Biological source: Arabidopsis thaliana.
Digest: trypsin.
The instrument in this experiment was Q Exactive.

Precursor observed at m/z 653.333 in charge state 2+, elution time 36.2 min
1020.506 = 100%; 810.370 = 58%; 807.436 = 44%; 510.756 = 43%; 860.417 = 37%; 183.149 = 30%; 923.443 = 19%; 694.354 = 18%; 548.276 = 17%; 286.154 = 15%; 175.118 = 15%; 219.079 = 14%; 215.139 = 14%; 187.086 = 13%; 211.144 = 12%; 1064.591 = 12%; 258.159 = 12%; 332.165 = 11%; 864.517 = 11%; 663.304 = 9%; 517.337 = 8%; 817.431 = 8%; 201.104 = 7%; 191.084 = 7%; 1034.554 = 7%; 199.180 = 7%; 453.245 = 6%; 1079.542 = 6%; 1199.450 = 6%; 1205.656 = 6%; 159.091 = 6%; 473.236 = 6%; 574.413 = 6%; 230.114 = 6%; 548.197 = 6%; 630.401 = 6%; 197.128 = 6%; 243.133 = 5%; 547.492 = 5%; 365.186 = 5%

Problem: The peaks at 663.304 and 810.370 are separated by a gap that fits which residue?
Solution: With a residue mass of 147.068, phenylalanine (F) matches the gap of 147.066.

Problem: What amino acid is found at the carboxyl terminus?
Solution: Arginine (R).

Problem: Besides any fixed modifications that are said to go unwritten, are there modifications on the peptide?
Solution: None to report.

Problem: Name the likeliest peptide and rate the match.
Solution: VWPIFDSAQSR
Estimated probability: 99%

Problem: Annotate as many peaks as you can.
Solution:
mz,ion
1020.51,y9+
810.37,y7+
510.76,y9++
183.15,internal PI-CO
548.28,y5+
286.15,b2+
175.12,y1+
211.14,internal PI
258.16,a2+
663.30,y6+
159.09,Imm-W
473.24,internal PIFD